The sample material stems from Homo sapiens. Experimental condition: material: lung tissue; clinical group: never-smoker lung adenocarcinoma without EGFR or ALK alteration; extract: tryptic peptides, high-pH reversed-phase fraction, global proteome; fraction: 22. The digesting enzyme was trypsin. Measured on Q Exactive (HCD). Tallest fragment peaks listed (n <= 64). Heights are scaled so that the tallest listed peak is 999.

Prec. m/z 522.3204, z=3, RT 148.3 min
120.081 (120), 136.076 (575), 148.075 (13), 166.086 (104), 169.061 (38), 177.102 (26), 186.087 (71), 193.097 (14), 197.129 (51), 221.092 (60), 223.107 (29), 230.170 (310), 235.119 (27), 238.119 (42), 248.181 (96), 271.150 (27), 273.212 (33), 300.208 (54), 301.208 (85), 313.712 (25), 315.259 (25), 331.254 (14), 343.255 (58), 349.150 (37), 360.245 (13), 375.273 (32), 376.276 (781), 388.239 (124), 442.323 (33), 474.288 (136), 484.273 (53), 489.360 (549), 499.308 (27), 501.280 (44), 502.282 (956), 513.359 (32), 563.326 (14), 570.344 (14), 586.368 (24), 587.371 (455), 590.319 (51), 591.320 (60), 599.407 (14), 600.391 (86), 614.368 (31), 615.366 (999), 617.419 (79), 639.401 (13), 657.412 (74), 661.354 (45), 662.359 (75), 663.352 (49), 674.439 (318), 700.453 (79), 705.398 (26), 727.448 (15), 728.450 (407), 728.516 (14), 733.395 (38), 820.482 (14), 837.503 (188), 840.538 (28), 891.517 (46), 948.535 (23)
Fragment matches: [(136.076, "imm. Y"), (186.087, "internal GQ"), (193.097, "internal YG-CO"), (221.092, "internal YG"), (230.170, "cleaved tag"), (273.212, "a1"), (301.208, "b1"), (349.150, "internal YGQ"), (360.245, "a2"), (376.276, "y1"), (388.239, "b2"), (474.288, "a3"), (484.273, "b3-H2O"), (489.360, "y2"), (502.282, "b3"), (587.371, "a4"), (599.407, "y3-H2O"), (600.391, "y3-NH3"), (615.366, "b4"), (617.419, "y3"), (657.412, "y4-NH3"), (674.439, "y4"), (700.453, "a5"), (728.450, "b5"), (820.482, "y5-NH3"), (837.503, "y5"), (891.517, "b6"), (948.535, "b7")]
Match: [TMT6plex]-ASNLLYGQLK[TMT6plex] - 0.99
Modified residues: a TMT 6/10/11-plex tag on the N-terminus and a TMT 6/10/11-plex tag on K10
Error: +0.2 ppm
Intensity explained: 82%
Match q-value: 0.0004
Precursor neutral mass: 1563.939 Da
Residues the ladder does not order: none